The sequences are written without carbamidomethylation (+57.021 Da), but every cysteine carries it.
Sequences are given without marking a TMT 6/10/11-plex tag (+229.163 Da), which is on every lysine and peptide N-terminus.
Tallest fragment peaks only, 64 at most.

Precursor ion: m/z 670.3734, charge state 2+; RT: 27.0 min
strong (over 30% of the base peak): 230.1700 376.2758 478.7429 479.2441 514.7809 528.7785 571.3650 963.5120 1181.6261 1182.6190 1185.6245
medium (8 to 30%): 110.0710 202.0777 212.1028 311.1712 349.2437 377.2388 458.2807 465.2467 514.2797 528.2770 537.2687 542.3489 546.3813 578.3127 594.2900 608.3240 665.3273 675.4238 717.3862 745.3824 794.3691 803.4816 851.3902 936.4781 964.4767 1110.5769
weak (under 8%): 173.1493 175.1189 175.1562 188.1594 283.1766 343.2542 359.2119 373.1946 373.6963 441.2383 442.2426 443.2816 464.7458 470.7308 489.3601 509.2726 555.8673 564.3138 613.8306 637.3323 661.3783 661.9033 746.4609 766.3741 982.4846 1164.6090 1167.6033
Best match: FCGAEGIK - 0.99
Modified residues: only the fixed ones | Calculated mass: 1338.7372 Da | Precursor error: -3.7 ppm | Explained intensity: 36% | Precursor neutral mass: 1338.732 Da | Residues the ladder does not order: none
Assignments: 230.1700 intact tag | 376.2758 y1 | 963.5120 y7 | 546.3813 y3 | 377.2388 b1 | 794.3691 b5 | 851.3902 b6 | 964.4767 b7 | 803.4816 y6 | 665.3273 b4 | 537.2687 b2 | 675.4238 y4 | 349.2437 a1 | 936.4781 a7 | 594.2900 b3 | 766.3741 a5 | 637.3323 a4 | 489.3601 y2 | 746.4609 y5 | 509.2726 a2

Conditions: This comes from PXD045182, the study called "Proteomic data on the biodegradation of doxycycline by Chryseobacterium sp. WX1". The sample comes from Chryseobacterium sp. P567. Recorded for this sample: strain: WX1; material: cells; time: 24 h; medium: doxycycline degradation medium. For digestion, trypsin was used. Fragment spectra were generated by HCD and measured on Orbitrap Exploris 480.